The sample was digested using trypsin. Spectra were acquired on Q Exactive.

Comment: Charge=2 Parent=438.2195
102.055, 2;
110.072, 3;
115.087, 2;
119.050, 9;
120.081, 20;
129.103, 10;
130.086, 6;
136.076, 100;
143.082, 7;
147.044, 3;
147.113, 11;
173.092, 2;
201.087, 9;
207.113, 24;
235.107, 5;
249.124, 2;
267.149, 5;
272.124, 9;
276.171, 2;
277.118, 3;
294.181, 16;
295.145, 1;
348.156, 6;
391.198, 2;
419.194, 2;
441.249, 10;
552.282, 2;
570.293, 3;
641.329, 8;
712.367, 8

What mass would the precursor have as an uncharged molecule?
The calculation (m/z − 1.00728) × 2 returns 874.424 Da.

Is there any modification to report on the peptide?
No reportable modification.

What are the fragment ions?
- y1+ +K, 147.113
- y2+ +F, 294.181
- y3+ +F, 441.249
- y4+ +E, 570.293
- y5+ +A, 641.329
- y6+ +A, 712.367
- b2+ +YA, 235.107
- y1-H2O+, 129.103
- y1-NH3+, 130.086
- y2-H2O+, 276.171
- y4-H2O+, 552.282
- a2+, 207.113
- internal-AA-CO, 115.087
- internal-AA, 143.082
- internal-AE-CO, 173.092
- internal-AE, 201.087
- internal-EF-CO, 249.124
- internal-FF-CO, 267.149
- internal-AAE, 272.124
- internal-EF, 277.118
- internal-FF, 295.145
- internal-AEF, 348.156
- internal-AAEF, 419.194
- immonium E, 102.055
- immonium F, 120.081
- immonium Y, 136.076

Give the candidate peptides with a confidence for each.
{"YAAEFFK": "firm, 99%"}

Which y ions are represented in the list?
y1, y2, y3, y4, y5 and y6.

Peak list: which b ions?
b2.

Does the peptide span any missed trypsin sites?
Count: 0.

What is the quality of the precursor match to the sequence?
m/z (calc) = 438.2185; error = +2.2 ppm.